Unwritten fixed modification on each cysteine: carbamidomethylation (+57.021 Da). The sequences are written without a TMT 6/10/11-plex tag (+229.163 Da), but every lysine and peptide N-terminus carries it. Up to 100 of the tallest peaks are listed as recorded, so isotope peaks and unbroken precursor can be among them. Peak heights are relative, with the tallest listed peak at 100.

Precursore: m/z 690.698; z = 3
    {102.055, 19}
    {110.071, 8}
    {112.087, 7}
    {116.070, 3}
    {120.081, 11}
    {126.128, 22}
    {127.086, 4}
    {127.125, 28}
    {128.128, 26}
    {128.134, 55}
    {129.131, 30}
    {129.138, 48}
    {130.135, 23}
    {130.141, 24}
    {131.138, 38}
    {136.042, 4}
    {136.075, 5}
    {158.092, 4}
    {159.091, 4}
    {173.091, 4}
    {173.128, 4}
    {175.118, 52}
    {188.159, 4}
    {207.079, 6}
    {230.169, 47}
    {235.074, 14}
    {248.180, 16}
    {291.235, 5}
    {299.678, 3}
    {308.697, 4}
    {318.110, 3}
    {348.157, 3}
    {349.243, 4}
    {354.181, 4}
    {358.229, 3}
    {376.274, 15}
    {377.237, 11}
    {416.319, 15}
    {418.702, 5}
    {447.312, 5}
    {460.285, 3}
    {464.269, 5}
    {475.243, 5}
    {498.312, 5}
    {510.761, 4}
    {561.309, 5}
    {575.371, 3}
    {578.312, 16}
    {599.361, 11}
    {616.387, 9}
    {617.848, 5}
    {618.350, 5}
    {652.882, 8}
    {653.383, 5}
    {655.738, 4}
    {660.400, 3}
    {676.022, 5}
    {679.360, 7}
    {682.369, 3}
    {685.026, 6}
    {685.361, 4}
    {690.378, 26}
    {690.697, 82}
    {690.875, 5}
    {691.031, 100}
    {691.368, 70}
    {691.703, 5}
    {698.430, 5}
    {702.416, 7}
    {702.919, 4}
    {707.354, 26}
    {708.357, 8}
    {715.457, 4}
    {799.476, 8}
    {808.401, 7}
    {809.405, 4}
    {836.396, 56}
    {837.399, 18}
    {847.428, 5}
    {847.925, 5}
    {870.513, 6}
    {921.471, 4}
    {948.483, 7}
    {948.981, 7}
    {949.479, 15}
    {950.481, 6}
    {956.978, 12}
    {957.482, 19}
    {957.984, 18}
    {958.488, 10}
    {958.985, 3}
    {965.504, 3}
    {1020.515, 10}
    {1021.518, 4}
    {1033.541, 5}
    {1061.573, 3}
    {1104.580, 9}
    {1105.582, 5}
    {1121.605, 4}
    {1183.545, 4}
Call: FSNEEIAM[+31.9898]ATVTALRR, probable, 90%
Modified residues: dioxidation on M8; Formula: C85[13C]4H149N24[15N]O29S; Share of listed intensity explained: 80%; Residues the ladder does not order: A9-T10, T12-R15
What each peak is: y1 at 175.118; y5 at 616.387; y5^2+ at 308.697; y6 at 715.457; y6^2+ at 358.229; y10 at 1121.605; y10^2+ at 561.309; y11^2+ at 617.848; y12^2+ at 682.369; y15^2+ at 847.428; b1 at 377.237; b2 at 464.269; b3 at 578.312; b4 at 707.354; b5 at 836.396; b6 at 949.479; b7 at 1020.515; b8 at 1183.545; b15^2+ at 948.483; y1-NH3 at 158.092; y4-NH3 at 498.312; y5-NH3 at 599.361; y6-NH3 at 698.430; y7-NH3 at 799.476; y8-NH3 at 870.513; y9-NH3 at 1033.541; y10-NH3 at 1104.580; a1 at 349.243; a4 at 679.360; a5 at 808.401; precursor-NH3^3+ at 685.026; precursor^3+ at 690.697; int. AT at 173.091; int. AM[+31.9898]-CO at 207.079; int. AM[+31.9898] at 235.074; int. IAM[+31.9898] at 348.157; imm E at 102.055; imm R-NH3 at 112.087; imm F at 120.081; intact tag at 230.169; reporter at 126.128; reporter at 127.125; reporter at 128.128; reporter at 128.134; reporter at 129.131; reporter at 129.138; reporter at 130.135; reporter at 130.141; reporter at 131.138; y11^2+ M+1 at 618.350; precursor-NH3^3+ M+1 at 685.361; precursor^3+ M+1 at 691.031; precursor^3+ M+2 at 691.368; precursor^3+ M+3 at 691.703; b4 M+1 at 708.357; a5 M+1 at 809.405; b5 M+1 at 837.399; y15^2+ M+1 at 847.925; b15^2+ M+1 at 948.981; b6 M+1 at 950.481; b7 M+1 at 1021.518; y10-NH3 M+1 at 1105.582

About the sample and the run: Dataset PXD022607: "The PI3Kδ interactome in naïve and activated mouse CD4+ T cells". Biological source: Mus musculus. Conditions of this sample: material: CD4+ T cell blasts; extract: streptavidin affinity purification; mixed: p110δ-AviTag vs control pull-down, unstimulated vs TCR-stimulated. Proteolysis: trypsin. Spectra from Q Exactive Plus, fragmentation method HCD.